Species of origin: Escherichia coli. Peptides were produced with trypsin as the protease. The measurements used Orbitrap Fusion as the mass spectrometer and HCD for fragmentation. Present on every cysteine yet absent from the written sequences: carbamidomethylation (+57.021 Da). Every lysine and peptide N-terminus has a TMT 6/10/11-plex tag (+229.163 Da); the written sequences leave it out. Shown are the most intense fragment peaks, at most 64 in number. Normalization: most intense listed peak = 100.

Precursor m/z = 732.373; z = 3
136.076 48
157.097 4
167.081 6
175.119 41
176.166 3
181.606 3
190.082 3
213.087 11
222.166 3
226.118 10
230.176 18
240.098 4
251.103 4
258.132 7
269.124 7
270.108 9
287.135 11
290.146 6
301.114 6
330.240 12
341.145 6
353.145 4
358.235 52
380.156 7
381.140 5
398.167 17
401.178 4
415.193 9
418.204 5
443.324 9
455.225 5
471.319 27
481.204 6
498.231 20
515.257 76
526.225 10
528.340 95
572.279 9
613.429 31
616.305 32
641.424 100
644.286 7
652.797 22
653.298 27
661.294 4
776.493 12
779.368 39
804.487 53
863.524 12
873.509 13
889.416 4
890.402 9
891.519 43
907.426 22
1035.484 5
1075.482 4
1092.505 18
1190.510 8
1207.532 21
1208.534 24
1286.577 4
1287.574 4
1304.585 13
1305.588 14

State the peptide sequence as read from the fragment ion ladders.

For precursor m/z 732.373 and charge 3+: neutral mass 2194.097 Da.

From the C-terminus, the y series, with water plus one proton (19.018) as its origin:
y1 175.119: +156.101 = R
y2 290.146: +115.027 = D
y3 418.204: +128.058 = Q
y4 515.257: +97.053 = P
y5 616.305: +101.048 = T
y6 779.368: +163.063 = Y
y7 907.426: +128.058 = Q
y8 1035.484: +128.058 = Q
y9 1092.505: +57.021 = G
y10 1207.532: +115.027 = perhaps D
y11 1304.585: +97.053 = P
Remaining mass between the last y ion and MH+: 890.52 = a gap, not read here

Reading from the N-terminal end, the b series starts at a proton (1.007):
b? 641.424: +640.417 = a gap, not read here
b? 804.487: +163.063 = Y
b? 891.519: +87.032 = S

Reading, N- to C-terminus: [640.417]YSP[115.027]GQQYTPQDR (unresolved stretches are given as masses).

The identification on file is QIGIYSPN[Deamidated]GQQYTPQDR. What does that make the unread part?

640.417 Da is [TMT6plex]-QIGI, whose residues add up to 640.411.
115.027 Da is N[Deamidated], whose residues add up to 115.027.
Calculated mass 2194.086 Da; observed 2194.097 Da.

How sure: 99%
Marked peaks: Imm-Y 136.076, y1+ 175.119, PN[Deamidated] internal 213.087, PQ internal 226.118, YS internal 251.103, y4++ 258.132, PN[Deamidated]G internal 270.108, y2+ 290.146, N[Deamidated]GQ internal 301.114, PQD internal 341.145, PN[Deamidated]GQ internal 398.167, y3-NH3+ 401.178, y3+ 418.204, y4-NH3+ 498.231, y4+ 515.257, PN[Deamidated]GQQ internal 526.225, y5+ 616.305, b4+ 641.424, y11-NH3++ 644.286, y11++ 652.797, y11++ iso1 653.298, y6+ 779.368, b5+ 804.487, a6+ 863.524, b6-H2O+ 873.509, y7-H2O+ 889.416, y7-NH3+ 890.402, b6+ 891.519, y7+ 907.426, y8+ 1035.484, y9-NH3+ 1075.482, y9+ 1092.505, y10-NH3+ 1190.510, y10+ 1207.532, y10+ iso1 1208.534, y11-H2O+ 1286.577, y11-H2O+ iso1 1287.574, y11+ 1304.585, y11+ iso1 1305.588